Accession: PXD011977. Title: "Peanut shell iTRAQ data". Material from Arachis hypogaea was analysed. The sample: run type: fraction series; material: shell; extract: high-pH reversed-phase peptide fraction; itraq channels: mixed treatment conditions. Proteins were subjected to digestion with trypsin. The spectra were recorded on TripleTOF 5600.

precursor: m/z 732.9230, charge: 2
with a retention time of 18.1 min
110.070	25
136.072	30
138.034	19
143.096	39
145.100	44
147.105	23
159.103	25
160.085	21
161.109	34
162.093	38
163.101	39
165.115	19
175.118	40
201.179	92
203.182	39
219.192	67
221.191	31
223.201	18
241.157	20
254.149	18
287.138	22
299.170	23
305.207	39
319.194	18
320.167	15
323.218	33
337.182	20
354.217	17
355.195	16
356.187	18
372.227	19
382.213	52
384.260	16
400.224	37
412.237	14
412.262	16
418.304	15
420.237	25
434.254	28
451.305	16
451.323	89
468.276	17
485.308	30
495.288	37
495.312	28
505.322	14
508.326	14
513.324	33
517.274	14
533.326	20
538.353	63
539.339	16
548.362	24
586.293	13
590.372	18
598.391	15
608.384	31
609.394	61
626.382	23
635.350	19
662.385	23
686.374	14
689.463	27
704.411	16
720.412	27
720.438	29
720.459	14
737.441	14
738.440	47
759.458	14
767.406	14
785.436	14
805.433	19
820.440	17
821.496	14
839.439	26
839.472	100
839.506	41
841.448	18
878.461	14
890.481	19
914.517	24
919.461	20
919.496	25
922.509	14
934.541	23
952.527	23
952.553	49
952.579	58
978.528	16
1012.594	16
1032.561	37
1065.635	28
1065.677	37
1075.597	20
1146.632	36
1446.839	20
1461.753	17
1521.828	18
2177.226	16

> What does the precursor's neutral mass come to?
Neutral mass: 1463.831 Da; formula: (m/z − 1.00728) × 2.

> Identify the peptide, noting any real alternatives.
TAGGLLLTEASK[+304.2054]
ID confidence: 0.99

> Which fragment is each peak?
y1	451.323
y2	538.353
y3	609.394
y4	738.440
y5	839.472
y6	952.553
y7	1065.635
y7²⁺	533.326
b4	287.138
b5	400.224
b7	626.382
y4-H2O	720.412
y6-H2O	934.541
y6-NH3²⁺	468.276
b5-H2O	382.213
b6-H2O	495.288
b7-H2O	608.384
a2	145.100
a5	372.227

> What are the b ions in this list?
b4, b5 and b7.

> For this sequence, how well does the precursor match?
A theoretical m/z of 732.9324 puts the error at -12.8 ppm.

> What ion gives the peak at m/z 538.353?
The ion observed at m/z 538.353 is y2. It represents the last 2 residues (SK), charge 1+.

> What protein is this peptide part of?
20 kDa chaperonin, chloroplastic (Ahy_B03g065281, A0A445A189), residues 203 to 214.